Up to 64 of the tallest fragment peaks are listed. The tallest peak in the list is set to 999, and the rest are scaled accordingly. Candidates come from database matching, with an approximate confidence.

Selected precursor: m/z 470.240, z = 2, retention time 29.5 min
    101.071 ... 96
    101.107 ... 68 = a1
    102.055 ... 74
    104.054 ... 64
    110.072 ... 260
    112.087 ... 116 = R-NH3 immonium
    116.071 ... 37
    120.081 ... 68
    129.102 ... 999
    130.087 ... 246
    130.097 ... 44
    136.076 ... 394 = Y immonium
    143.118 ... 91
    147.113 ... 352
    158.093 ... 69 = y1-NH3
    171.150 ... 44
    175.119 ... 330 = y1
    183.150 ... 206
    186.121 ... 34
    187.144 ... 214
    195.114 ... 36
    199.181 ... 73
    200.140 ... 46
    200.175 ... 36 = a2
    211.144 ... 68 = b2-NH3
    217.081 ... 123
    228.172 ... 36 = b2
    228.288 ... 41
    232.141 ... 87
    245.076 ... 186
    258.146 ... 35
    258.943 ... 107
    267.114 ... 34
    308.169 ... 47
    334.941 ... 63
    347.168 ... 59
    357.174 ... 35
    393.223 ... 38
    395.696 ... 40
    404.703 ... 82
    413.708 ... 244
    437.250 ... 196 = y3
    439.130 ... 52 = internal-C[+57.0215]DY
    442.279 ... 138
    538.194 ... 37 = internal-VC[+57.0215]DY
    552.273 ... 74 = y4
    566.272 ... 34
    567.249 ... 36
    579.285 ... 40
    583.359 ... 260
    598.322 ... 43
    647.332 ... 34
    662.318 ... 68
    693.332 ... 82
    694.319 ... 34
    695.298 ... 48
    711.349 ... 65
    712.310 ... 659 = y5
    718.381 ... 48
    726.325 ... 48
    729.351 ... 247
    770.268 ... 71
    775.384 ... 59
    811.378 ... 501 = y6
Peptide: KVC[+57.0215]DYVR (high)
Chemical formula: C40H66N12O12S; Backbone bonds with an ion: 5 of 6; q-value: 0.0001; Source protein: Ubiquitin-conjugating enzyme E2 H (A0A8R2AMB8); Protein positions: 140-146; Taxon: Bombyx mori; Measured neutral mass: 938.465 Da; Residues the ladder does not order: Y5-V6

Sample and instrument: The sample material stems from Bombyx mori. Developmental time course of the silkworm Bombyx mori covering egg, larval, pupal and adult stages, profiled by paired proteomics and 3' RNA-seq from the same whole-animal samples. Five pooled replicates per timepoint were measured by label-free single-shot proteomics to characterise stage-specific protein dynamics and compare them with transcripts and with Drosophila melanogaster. Conditions of this sample: material: whole animal; time: egg, freshly laid (white); stage: egg. Proteins were cut into peptides with trypsin. The measurements used Orbitrap Exploris 480 as the mass spectrometer and HCD for fragmentation.